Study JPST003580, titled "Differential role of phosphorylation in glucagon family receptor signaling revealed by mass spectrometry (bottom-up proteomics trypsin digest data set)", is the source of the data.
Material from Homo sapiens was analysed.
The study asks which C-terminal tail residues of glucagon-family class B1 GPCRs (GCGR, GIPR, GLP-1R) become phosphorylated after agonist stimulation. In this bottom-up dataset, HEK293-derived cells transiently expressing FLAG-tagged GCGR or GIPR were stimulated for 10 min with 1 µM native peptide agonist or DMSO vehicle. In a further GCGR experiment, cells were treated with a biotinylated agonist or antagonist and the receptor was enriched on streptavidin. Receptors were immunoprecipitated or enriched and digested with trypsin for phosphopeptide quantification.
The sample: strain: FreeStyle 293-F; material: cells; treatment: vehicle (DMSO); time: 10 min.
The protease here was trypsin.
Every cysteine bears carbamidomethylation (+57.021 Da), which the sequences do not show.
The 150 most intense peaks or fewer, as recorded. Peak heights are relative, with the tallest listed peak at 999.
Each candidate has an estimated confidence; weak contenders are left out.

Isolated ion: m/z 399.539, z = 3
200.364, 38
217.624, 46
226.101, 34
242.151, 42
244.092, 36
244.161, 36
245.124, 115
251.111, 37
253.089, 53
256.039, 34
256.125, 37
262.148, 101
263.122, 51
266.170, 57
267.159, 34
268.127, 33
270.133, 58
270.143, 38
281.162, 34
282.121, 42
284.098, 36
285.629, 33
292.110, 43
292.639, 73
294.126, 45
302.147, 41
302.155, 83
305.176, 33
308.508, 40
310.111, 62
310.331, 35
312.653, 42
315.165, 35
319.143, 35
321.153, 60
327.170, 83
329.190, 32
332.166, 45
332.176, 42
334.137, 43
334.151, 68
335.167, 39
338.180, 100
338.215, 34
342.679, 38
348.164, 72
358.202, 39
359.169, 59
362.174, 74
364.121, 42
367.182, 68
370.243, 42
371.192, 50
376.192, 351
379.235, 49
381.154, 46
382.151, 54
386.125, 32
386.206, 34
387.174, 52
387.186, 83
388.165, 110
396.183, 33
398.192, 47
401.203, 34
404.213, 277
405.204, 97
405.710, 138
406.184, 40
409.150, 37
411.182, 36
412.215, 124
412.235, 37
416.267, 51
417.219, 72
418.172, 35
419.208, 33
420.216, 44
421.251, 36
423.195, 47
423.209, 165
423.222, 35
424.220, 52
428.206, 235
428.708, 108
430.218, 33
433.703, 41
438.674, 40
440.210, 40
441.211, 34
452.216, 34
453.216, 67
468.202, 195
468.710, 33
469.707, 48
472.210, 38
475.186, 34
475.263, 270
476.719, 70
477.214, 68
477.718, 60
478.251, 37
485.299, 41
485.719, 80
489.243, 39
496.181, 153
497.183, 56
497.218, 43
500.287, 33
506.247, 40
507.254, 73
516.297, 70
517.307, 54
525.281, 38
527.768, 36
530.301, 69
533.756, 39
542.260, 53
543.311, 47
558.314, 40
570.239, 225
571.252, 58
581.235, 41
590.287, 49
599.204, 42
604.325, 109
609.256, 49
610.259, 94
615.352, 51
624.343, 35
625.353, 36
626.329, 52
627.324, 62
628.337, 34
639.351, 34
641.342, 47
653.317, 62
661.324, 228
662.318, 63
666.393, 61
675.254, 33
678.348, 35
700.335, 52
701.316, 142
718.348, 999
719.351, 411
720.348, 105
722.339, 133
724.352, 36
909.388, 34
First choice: LLDHGADVNSR
Reliability: near certain
Chemical formula: C49H81N17O18 | Calculated monoisotopic mass: 1195.5945 Da | Share of listed intensity explained: 34% | Protein: Ankycorbin (RAI14, Q9P0K7) | Species: Homo sapiens | Neutral mass: 1195.595 Da
Annotated peaks: 244.092 (int GAD) | 245.124 (y2-NH3) | 262.148 (y2) | 310.111 (int DHG) | 359.169 (y3-NH3) | 376.192 (y3) | 423.195 (int LDHG) | 428.206 (y8++) | 428.708 (y8++ M+1) | 475.263 (y4) | 485.719 (y9++) | 542.260 (y10++) | 590.287 (y5) | 661.324 (y6) | 700.335 (y7-H2O) | 701.316 (y7-NH3) | 718.348 (y7) | 719.351 (y7 M+1) | 720.348 (y7 M+2) | 722.339 (b7)